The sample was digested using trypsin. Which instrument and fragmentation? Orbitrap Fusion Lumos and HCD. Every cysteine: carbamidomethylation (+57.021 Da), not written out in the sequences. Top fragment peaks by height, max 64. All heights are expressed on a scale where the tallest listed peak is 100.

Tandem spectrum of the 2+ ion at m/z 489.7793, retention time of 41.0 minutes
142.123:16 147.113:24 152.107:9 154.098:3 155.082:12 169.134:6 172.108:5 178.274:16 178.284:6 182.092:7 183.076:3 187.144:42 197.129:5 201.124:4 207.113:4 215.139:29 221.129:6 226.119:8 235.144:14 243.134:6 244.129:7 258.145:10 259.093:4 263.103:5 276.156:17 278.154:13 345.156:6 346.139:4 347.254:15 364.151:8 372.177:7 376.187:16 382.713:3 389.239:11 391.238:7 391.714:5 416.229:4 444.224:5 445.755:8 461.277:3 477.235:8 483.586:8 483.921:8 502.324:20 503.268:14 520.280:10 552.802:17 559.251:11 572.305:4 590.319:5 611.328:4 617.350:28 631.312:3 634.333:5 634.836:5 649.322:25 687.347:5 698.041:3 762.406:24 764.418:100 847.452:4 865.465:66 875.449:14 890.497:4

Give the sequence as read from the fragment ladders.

The precursor is at m/z 489.7793, its charge is 2+, and its neutral mass is 977.544 Da.

Reading from the C-terminal end, the y series starts at water plus a proton (19.018):
y1 147.113: +128.095 = K
y2 276.156: +129.043 = E
y3 389.239: +113.083 = L/I
y4 502.324: +113.085 = L/I
y5 617.350: +115.026 = D
y6 764.418: +147.068 = F
y7 865.465: +101.047 = T
Going from the last y ion to the whole peptide (MH+): 113.09 = L/I

b series, read from the N-terminus, starting from a proton (1.007):
b2 215.139: +214.132 = a mass that would fit L/I + T
b4 477.235: +262.096 = a mass that would fit D + F, or M + M
b5 590.319: +113.084 = L/I
From the final b ion to the whole peptide (MH+ minus water): 370.22 = residues not identified by this step

The spectrum is assigned to LTFDLIEK, calculated mass 977.543 Da. Note that the steps do not separate L from I.

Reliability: 0.99
Assigned peaks:
m/z 764.418: y_6
m/z 865.465: y_7
m/z 187.144: a_2
m/z 215.139: b_2
m/z 617.350: y_5
m/z 147.113: y_1
m/z 502.324: y_4
m/z 276.156: y_2
m/z 376.187: int FDL
m/z 389.239: y_3
m/z 258.145: y_2-H2O
m/z 364.151: int TFD
m/z 477.235: b_4
m/z 243.134: int IE
m/z 197.129: b_2-H2O
m/z 590.319: b_5
m/z 263.103: int FD
m/z 346.139: int TFD-H2O
m/z 572.305: b_5-H2O
m/z 847.452: y_7-H2O
m/z 382.713: y_6²⁺